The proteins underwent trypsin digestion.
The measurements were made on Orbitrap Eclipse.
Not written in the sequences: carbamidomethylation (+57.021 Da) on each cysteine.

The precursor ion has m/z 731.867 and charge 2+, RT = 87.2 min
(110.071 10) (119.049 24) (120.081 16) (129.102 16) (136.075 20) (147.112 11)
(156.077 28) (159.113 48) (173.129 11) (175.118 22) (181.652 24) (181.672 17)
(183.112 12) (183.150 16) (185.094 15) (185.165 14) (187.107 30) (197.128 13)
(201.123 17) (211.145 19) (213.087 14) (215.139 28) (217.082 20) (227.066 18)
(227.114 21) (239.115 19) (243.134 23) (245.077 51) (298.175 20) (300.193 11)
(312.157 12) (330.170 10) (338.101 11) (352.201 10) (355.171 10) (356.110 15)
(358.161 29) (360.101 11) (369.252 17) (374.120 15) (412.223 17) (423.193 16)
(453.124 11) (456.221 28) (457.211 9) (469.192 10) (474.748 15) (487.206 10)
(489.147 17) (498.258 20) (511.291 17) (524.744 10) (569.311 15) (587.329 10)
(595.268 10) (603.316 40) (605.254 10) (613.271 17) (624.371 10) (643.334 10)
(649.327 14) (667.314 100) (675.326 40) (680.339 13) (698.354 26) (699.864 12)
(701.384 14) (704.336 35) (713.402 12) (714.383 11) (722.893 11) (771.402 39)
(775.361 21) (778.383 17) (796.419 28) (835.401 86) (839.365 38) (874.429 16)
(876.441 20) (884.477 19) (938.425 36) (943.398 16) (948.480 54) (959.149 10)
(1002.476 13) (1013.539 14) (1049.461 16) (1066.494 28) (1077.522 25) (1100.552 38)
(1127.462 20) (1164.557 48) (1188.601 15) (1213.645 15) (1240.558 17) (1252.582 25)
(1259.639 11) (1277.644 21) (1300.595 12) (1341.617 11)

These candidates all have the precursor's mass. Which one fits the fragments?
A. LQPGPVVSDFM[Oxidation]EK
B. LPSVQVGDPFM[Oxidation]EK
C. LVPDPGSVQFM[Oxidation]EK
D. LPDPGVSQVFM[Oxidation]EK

Final answer: B, LPSVQVGDPFM[Oxidation]EK.

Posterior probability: 99%
Assignments:
immonium F: 120.081
y1-H2O: 129.102
y1: 147.112
a2: 183.150
b2: 211.145
b3: 298.175
y3: 423.193
int(PSVQV): 511.291
y9-H2O 2+: 524.744
y5-CH4SO: 603.316
b6: 624.371
y5: 667.314
y12 2+: 675.326
prec-CH4SO 2+: 699.864
y7-CH4SO: 775.361
b8: 796.419
y7: 839.365
y8-CH4SO: 874.429
b9-NH3: 876.441
y8: 938.425
y9-NH3: 1049.461
y9: 1066.494
y11: 1252.582
Looks chimeric with: SVLSELGEM[Oxidation]EVVR (2+), giving y1 175.118, b2 187.107, b3 300.193, y7 835.401, y8 948.480, y9 1077.522, y10 1164.557, y11 1277.644